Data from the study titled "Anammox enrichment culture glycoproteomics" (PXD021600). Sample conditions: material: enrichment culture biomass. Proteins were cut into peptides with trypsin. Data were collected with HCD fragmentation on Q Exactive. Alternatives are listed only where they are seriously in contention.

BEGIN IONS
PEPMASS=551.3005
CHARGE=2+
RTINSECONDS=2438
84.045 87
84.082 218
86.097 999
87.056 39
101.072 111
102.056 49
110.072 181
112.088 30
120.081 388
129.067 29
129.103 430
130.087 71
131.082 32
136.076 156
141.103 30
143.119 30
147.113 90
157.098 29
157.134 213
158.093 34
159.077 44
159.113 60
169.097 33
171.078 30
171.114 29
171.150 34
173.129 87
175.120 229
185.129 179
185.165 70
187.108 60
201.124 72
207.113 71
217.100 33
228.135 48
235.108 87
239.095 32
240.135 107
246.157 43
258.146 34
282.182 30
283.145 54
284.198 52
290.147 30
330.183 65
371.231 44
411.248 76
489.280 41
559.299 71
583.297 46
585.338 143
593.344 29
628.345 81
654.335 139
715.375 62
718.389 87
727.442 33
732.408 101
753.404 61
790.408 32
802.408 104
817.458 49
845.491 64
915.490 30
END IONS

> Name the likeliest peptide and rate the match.
VSLSSPENIR - very likely, 90%

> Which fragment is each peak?
immonium E-H2O (84.045), immonium L/I (86.097), immonium N (87.056), immonium E (102.056), immonium R-NH3 (112.088), y1-NH3+ (158.093), a2+ (159.113), b2-H2O+ (169.097), y1+ (175.120), b2+ (187.108), b3-H2O+ (282.182), y5+ (628.345), y6+ (715.375), y7+ (802.408), y8+ (915.490)
Likely also present: FSLVAGDVHR/2 at m/z 550.80, with b2+ (235.108), y3+ (411.248), y5+ (583.297), y6+ (654.335), y7+ (753.404)